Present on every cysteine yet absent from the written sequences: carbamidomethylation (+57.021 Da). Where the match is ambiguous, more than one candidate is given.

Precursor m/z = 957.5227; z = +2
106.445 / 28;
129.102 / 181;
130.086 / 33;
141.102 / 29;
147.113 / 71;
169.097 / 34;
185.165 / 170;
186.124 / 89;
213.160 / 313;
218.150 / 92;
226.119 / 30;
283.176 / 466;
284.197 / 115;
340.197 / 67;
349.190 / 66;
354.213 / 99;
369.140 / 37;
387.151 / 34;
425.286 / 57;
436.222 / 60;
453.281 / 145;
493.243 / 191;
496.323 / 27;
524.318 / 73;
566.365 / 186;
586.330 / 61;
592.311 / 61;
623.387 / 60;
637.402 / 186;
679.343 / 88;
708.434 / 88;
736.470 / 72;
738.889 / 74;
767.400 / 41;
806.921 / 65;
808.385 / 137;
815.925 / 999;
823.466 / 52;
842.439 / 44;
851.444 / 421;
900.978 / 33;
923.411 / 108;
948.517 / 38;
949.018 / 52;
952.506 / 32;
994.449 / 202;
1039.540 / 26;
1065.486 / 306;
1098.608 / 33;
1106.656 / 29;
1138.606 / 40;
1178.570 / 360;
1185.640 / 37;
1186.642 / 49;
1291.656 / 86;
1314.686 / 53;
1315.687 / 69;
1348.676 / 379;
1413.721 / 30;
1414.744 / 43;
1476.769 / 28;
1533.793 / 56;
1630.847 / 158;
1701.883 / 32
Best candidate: IVAPGKGILAADESVGSMAK
Conf.: 99%
PTMs: none
Monoisotopic mass: 1913.0292 Da
Share of listed intensity explained: 87%
Bonds covered: 19 of 19
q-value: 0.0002
Source protein: Fructose-bisphosphate aldolase C (ALDOC, P09972)
Location: 23-42
Measured neutral mass: 1913.031 Da
Order not shown by the fragments: none
Assignments: y17^2 at 815.925, internal-PGK at 283.176, y18^2 at 851.444, y14 at 1348.676, y12 at 1178.570, b2 at 213.160, y11 at 1065.486, y10 at 994.449, y5 at 493.243, b6 at 566.365, y1-H2O at 129.102, a2 at 185.165, y17 at 1630.847, internal-PGKGI at 453.281, y8 at 808.385, b3 at 284.197, y9 at 923.411, internal-APGK at 354.213, y2 at 218.150, internal-GK at 186.124, y7 at 679.343, y13 at 1291.656, y15^2 at 738.889, b8 at 736.470, y1 at 147.113, internal-PGKG at 340.197, y3 at 349.190, y17-H2O^2 at 806.921, y6 at 592.311, b7 at 623.387, y4 at 436.222, y16 at 1533.793, p-H2O^2 M+1 at 949.018, y18-H2O^2 at 842.439, y16^2 at 767.400, p-H2O^2 at 948.517, internal-AADE at 387.151, internal-AP at 169.097, y19^2 at 900.978, y1-NH3 at 130.086, y18 at 1701.883, internal-APG at 226.119, b12 at 1106.656, internal-AP-CO at 141.102, y15 at 1476.769, b11^2 at 496.323

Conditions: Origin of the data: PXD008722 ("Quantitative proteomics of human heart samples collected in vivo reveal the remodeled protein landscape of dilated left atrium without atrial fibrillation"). Species: Homo sapiens. Conditions of this sample: material: right atrium biopsy; clinical group: mitral valve regurgitation; fraction: 1. Protease for the digest: trypsin. For these measurements the instrument was Q Exactive and fragmentation was done by HCD.